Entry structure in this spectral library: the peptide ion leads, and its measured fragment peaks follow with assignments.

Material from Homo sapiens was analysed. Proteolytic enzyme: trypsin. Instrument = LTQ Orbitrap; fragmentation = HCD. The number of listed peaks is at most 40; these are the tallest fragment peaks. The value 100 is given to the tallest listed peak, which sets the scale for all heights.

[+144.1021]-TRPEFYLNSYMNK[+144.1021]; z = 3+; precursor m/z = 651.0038
(110.071 16)  (120.081 21)[imm(F)]  (136.076 40)[imm(Y)]
(145.109 23)[cleaved tag]  (163.119 10)  (291.214 90)[y1+]
(300.683 16)  (314.681 21)[b4++]  (369.230 11)
(374.217 20)  (388.233 38)[y2-NH3+]  (388.715 12)
(391.740 21)  (404.297 15)  (405.258 100)[y2+]
(433.261 15)  (447.256 64)  (455.748 56)
(461.319 50)  (469.746 29)[b6++]  (470.246 30)[b6++ iso1]
(477.280 13)  (526.289 13)[b7++]  (536.298 92)[y3+]
(560.820 14)  (572.351 26)  (583.811 18)
(617.821 13)[b9-H2O++]  (618.320 17)[b9-H2O++ iso1]  (625.343 11)
(625.844 13)  (628.352 16)[b4+]  (645.664 10)
(686.349 12)  (699.362 28)[y4+]  (702.461 14)
(747.432 11)  (775.421 27)[b5+]  (786.394 15)[y5+]
(938.484 12)[b6+]
Reliability: 99%

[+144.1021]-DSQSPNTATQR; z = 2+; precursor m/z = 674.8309
(138.054 12)  (143.081 12)  (145.108 16)[cleaved tag]
(171.076 19)  (174.135 19)  (175.118 21)[y1+]
(188.150 14)  (202.130 19)  (245.173 13)
(256.360 11)  (260.137 14)[b1+]  (273.167 15)
(291.214 41)  (347.167 20)[b2+]  (364.195 16)
(388.194 100)  (392.264 11)  (402.210 60)
(419.274 74)  (428.360 17)  (428.395 10)
(428.425 13)  (433.289 30)  (445.216 39)
(447.231 18)[a3+]  (457.216 21)[b3-H2O+]  (475.228 36)[b3+]
(475.263 20)[y4+]  (516.253 26)  (517.827 11)
(544.250 28)[b4-H2O+]  (548.314 12)  (562.260 33)[b4+]
(665.827 27)[prec-H2O++]  (666.323 49)[prec-NH3++]  (710.286 13)
(787.406 56)[y7+]  (819.400 19)  (874.439 16)[y8+]
(1203.619 12)
Reliability: 99%

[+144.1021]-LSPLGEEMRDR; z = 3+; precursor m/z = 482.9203
(101.088 28)  (120.081 16)  (130.065 10)
(136.076 14)  (145.109 54)[cleaved tag]  (158.092 18)[y1-NH3+]
(167.093 23)  (175.119 94)[y1+]  (183.149 13)
(216.637 12)  (258.193 11)[b1+]  (289.147 31)[y4++]
(290.146 17)[y2+]  (291.215 88)  (344.663 10)[y5-H2O++]
(348.236 23)  (353.669 15)[y5++]  (388.268 10)
(402.248 17)  (404.299 11)  (429.221 11)[y3-NH3+]
(446.701 15)[y7++]  (476.918 16)[prec-H2O+++]  (503.242 11)[y8++]
(535.318 16)  (551.769 56)[y9++]  (555.364 13)[b4+]
(560.261 13)[y4-NH3+]  (573.336 15)  (578.305 16)
(595.285 86)[y10++]  (612.384 17)[b5+]  (636.823 40)[b10++]
(642.820 10)  (645.827 11)  (651.827 100)
(689.304 13)[y5-NH3+]  (741.426 14)[b6+]  (820.493 13)
(875.370 10)[y7-NH3+]
Reliability: 99%